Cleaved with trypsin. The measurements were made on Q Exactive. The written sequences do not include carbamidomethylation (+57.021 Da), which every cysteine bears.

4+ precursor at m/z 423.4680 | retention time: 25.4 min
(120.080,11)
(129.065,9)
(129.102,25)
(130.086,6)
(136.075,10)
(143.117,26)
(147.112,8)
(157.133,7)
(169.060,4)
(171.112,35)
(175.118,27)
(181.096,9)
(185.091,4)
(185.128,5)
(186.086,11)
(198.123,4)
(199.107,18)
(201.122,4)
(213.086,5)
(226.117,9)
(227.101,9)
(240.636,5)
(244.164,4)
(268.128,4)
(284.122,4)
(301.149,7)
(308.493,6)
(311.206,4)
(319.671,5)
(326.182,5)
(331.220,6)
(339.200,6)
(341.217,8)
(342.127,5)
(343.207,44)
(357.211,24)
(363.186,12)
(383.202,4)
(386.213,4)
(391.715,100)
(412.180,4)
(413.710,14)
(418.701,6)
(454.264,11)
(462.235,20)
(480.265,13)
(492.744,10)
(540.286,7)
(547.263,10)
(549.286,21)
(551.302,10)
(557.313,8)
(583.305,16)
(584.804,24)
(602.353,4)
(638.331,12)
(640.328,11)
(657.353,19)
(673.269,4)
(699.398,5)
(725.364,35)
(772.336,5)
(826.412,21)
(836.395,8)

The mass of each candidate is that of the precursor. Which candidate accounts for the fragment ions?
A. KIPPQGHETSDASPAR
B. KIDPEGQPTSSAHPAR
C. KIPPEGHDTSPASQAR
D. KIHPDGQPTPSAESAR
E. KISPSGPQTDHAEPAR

The peptide is KIDPEGQPTSSAHPAR (B).

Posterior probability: 99%
Assignments: y1 at 175.118, y4²⁺ at 240.636, PEG internal at 284.122, y9³⁺ at 308.493, y6²⁺ at 319.671, y3-NH3 at 326.182, b3-H2O at 339.200, DPE internal at 342.127, y3 at 343.207, b3 at 357.211, y7²⁺ at 363.186, PEGQ internal at 412.180, y8²⁺ at 413.710, b4 at 454.264, y9²⁺ at 462.235, y4 at 480.265, y5 at 551.302, b5 at 583.305, y6 at 638.331, b6 at 640.328, y7 at 725.364, y8 at 826.412